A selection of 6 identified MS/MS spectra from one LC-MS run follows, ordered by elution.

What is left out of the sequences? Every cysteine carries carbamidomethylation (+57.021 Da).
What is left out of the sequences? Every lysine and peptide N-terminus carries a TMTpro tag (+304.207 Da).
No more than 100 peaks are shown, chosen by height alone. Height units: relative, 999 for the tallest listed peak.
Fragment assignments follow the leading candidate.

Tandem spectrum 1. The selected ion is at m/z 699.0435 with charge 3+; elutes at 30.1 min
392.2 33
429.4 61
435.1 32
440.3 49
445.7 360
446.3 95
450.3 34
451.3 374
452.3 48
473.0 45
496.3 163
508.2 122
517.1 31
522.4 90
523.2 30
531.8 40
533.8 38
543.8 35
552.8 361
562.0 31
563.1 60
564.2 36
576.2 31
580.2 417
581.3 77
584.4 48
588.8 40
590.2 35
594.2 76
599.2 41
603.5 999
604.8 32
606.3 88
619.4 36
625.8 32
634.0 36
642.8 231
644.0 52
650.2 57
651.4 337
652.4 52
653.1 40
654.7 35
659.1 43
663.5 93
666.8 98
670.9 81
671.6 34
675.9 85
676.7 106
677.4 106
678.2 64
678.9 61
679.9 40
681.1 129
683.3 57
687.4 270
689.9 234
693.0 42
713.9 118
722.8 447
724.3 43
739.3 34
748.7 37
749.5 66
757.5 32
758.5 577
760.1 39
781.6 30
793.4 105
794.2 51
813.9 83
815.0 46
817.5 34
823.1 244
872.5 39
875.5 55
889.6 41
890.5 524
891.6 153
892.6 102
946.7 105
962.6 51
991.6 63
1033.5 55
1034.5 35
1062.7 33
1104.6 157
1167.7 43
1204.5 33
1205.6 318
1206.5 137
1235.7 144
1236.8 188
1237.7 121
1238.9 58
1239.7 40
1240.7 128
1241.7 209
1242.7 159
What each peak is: 603.5 = b10 2+, 758.5 = b14 2+, 890.5 = y6, 722.8 = b13 2+, 580.2 = y2, 451.3 = y1, 552.8 = b9 2+, 445.7 = y6 2+, 651.4 = y3, 1205.6 = b10, 687.4 = b12 2+, 642.8 = b11-H2O 2+, 496.3 = y7 2+, 1104.6 = b9, 891.6 = y6 isotope, 1206.5 = b10 isotope, 713.9 = b13-H2O 2+, 793.4 = y5, 813.9 = b15-H2O 2+, 581.3 = y2 isotope, 991.6 = y7, 1033.5 = b8, 875.5 = b6, 652.4 = y3 isotope, 962.6 = b7, 452.3 = y1 isotope, 531.8 = y8 2+, 872.5 = y6-H2O, 1034.5 = b8 isotope
Ranking:
#1 EEPASGSAATPAAAEK (0.99)

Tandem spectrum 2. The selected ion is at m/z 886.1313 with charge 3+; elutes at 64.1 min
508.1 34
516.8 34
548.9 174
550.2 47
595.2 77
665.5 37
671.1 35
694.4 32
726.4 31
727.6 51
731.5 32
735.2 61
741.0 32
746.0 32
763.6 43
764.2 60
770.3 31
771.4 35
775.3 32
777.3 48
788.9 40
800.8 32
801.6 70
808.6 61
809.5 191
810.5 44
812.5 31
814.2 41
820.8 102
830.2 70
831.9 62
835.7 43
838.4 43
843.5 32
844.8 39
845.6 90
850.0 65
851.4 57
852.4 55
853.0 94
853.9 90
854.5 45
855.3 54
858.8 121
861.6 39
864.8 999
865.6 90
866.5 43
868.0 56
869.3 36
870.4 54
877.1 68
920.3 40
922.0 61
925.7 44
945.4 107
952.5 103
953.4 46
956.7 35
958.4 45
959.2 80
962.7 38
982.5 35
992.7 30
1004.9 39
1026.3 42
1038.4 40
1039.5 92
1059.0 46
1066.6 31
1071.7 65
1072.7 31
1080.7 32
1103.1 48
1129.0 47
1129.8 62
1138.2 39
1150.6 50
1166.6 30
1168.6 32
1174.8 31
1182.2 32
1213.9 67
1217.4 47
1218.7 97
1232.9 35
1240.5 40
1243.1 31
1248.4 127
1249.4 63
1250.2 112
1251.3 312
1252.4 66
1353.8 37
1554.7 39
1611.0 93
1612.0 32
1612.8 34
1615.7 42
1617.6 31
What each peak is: 809.5 = b9 2+, 548.9 = b4 2+, 952.5 = y6, 853.0 = b10 2+, 1039.5 = y7, 953.4 = y6 isotope, 1168.6 = y8, 726.4 = y4
Ranking:
#1 M(ox)KPDFSSAESPEMSGK (0.99)

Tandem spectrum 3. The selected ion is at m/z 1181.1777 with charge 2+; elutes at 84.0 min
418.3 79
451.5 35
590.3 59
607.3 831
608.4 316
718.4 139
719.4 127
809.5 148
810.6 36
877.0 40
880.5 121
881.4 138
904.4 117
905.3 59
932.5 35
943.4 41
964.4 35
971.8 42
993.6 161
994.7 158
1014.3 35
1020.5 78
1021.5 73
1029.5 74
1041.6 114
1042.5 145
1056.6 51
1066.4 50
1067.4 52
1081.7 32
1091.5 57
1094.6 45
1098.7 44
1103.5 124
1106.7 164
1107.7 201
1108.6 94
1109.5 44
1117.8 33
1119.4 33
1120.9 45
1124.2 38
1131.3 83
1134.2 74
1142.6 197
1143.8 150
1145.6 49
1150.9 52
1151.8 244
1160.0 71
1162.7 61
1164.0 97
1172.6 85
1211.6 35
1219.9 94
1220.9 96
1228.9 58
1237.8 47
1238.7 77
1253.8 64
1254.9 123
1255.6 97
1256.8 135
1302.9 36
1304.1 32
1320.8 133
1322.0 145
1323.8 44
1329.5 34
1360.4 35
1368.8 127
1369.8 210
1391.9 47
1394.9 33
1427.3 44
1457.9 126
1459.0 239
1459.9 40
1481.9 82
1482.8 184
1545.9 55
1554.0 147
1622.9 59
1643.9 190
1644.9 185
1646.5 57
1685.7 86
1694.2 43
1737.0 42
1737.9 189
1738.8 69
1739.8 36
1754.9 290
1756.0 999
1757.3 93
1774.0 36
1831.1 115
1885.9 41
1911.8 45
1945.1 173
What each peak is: 1756.0 = y12-NH3, 607.3 = y2, 608.4 = y2 isotope, 1142.6 = b7, 1643.9 = y11, 1737.9 = b13-NH3, 1644.9 = y11 isotope, 1106.7 = y7, 993.6 = y6, 1143.8 = b7 isotope, 809.5 = y4, 718.4 = b4, 1320.8 = y9, 1368.8 = b9, 1457.9 = y10, 880.5 = y5, 904.4 = b5, 1041.6 = b6, 1219.9 = y8, 1481.9 = b10, 418.3 = b1, 1238.7 = b8-NH3, 1738.8 = b13-NH3 isotope, 905.3 = b5 isotope, 1622.9 = b12-NH3, 1237.8 = b8-H2O, 1737.0 = b13-H2O, 810.6 = y4 isotope, 1302.9 = y9-H2O, 1304.1 = y9-H2O isotope
Ranking:
#1 INGEWHTIILASDKR (0.99)

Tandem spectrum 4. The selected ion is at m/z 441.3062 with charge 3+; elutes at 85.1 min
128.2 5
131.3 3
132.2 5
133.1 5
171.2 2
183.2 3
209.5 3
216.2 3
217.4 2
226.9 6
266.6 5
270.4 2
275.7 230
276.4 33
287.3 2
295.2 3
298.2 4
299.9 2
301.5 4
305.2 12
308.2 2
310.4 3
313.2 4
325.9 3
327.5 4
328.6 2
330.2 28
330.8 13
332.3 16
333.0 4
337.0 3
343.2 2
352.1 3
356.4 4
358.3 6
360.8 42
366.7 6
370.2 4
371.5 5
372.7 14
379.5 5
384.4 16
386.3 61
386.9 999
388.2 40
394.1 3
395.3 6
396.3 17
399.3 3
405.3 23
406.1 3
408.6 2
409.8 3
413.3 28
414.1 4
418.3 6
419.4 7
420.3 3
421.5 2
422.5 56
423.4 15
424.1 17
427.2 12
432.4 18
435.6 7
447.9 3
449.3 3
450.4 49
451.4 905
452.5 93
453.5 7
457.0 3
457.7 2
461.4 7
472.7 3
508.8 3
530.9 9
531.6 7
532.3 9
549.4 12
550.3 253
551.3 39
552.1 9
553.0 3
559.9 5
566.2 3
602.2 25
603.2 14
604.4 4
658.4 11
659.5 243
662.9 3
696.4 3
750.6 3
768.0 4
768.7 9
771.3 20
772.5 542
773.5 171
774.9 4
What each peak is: 386.9 = b5 2+, 451.4 = y1, 772.5 = b5, 550.3 = y2, 659.5 = b4, 275.7 = y2 2+, 773.5 = b5 isotope, 452.5 = y1 isotope, 360.8 = y4 2+, 551.3 = y2 isotope, 330.2 = b4 2+
Ranking:
#1 IIAGLVK (0.99)

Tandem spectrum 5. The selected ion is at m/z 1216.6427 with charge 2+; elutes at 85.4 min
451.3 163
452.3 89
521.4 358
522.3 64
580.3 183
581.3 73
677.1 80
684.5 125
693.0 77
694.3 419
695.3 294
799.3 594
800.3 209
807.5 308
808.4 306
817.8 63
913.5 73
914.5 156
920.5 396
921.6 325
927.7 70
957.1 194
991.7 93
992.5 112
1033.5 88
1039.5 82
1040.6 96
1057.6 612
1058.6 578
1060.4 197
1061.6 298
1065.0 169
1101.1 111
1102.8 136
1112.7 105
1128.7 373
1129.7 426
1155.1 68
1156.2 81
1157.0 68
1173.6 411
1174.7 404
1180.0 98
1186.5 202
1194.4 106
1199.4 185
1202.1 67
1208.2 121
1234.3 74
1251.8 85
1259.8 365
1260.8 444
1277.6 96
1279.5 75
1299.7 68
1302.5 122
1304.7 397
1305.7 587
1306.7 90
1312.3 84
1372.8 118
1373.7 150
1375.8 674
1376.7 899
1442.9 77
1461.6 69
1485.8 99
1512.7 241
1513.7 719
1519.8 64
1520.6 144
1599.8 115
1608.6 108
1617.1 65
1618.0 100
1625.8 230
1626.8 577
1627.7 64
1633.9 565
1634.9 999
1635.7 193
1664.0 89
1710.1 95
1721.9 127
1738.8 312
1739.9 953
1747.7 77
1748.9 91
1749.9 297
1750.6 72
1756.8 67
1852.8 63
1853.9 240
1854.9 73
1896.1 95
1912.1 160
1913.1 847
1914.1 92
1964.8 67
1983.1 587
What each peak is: 1375.8 = b9, 1057.6 = y6, 799.3 = b4, 1633.9 = y11, 694.3 = y3, 1173.6 = b7, 1304.7 = b8, 920.5 = y5, 1128.7 = y7, 1259.8 = y8, 521.4 = b2, 1738.8 = b12, 807.5 = y4, 1512.7 = b10, 1625.8 = b11, 800.3 = b4 isotope, 1060.4 = b6, 580.3 = y2, 451.3 = y1, 1912.1 = y13, 1721.9 = b12-NH3, 684.5 = b3, 1372.8 = y9, 1040.6 = y6-NH3, 991.7 = b14 2+, 1748.9 = y12, 581.3 = y2 isotope, 913.5 = b5, 1964.8 = b14-NH3, 1617.1 = y11-NH3, 522.3 = b2 isotope, 1519.8 = y10, 817.8 = y11 2+, 1852.8 = b13
Ranking:
#1 TDYDNFLMAHLINEK (0.99)

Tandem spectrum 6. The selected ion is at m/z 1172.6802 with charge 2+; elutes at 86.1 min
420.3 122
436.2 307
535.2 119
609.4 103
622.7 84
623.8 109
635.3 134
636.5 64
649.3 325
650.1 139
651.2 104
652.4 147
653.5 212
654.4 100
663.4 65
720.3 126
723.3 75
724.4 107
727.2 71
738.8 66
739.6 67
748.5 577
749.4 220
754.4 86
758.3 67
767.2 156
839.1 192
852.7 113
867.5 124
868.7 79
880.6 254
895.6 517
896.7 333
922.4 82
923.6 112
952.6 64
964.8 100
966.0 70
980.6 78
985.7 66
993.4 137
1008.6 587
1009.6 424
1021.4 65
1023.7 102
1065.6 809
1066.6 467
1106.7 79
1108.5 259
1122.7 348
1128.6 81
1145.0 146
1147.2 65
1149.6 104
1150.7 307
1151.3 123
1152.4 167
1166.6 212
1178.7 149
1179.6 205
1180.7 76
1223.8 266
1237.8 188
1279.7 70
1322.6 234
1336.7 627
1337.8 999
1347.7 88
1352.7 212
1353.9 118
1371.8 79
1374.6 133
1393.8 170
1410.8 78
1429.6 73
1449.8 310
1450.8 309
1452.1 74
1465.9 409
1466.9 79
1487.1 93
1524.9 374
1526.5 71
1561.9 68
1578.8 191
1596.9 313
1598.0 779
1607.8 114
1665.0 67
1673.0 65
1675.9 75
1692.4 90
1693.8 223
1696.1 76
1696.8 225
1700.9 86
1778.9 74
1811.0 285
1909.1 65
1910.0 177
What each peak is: 1065.6 = b7, 1336.7 = y13, 1008.6 = b6, 748.5 = b4, 895.6 = b5, 1066.6 = b7 isotope, 1009.6 = b6 isotope, 896.7 = b5 isotope, 649.3 = b3, 1596.9 = y15, 1449.8 = y14, 1450.8 = y14 isotope, 436.2 = b1, 1150.7 = a8, 749.4 = b4 isotope, 1166.6 = y11, 1178.7 = b8, 652.4 = y6, 635.3 = y6-NH3, 867.5 = a5, 535.2 = b2, 1149.6 = y11-NH3, 922.4 = y9, 980.6 = a6, 1696.1 = y16, 723.3 = y7, 1675.9 = b13-NH3, 1279.7 = y12, 1665.0 = a13, 1909.1 = y18
Ranking:
#1 MVNVFLGIPFAQAPLGPLR (0.99)

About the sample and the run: The sample originates from Mus musculus. Enzymatic digestion was performed using trypsin. These are CID spectra acquired on Orbitrap Eclipse. Low-resolution MS/MS; allow 0.5 m/z on fragment masses.